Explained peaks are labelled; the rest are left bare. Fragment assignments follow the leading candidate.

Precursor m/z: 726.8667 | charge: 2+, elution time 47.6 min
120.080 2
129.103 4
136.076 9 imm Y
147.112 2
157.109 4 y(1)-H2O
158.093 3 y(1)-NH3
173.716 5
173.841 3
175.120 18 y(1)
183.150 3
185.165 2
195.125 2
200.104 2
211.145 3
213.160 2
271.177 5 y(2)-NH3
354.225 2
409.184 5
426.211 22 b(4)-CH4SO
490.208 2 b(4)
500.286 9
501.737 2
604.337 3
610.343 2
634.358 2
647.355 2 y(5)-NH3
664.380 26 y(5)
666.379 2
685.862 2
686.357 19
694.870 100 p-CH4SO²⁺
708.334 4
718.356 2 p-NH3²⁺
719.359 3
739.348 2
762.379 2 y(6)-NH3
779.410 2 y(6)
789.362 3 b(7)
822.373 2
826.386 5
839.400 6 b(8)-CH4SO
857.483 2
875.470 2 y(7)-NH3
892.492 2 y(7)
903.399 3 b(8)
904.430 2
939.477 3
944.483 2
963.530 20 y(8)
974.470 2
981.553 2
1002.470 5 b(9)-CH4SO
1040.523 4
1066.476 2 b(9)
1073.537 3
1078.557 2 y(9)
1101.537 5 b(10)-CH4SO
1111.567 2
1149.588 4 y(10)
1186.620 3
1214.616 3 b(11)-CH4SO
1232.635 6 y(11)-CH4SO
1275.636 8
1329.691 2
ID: RM[+15.9949]ADALDNYVIR (0.99)
Modified residues: oxidation on M2; Mass error: -0.2 ppm; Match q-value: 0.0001; Observed mass: 1451.719 Da

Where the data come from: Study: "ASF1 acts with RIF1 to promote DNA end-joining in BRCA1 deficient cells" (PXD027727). The sample is from Homo sapiens. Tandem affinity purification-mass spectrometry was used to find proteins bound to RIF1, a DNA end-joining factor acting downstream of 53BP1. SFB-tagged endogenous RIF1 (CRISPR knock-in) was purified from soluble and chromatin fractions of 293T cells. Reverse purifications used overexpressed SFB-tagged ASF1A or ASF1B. The sample: strain: HEK293T; material: cells; genotype: SFB tag knock-in at endogenous RIF1 N-terminus; treatment: bait: SFB-RIF1; extract: soluble fraction, tandem affinity purification. enzyme=trypsin. Mass spectrometer Q Exactive HF, fragmentation HCD.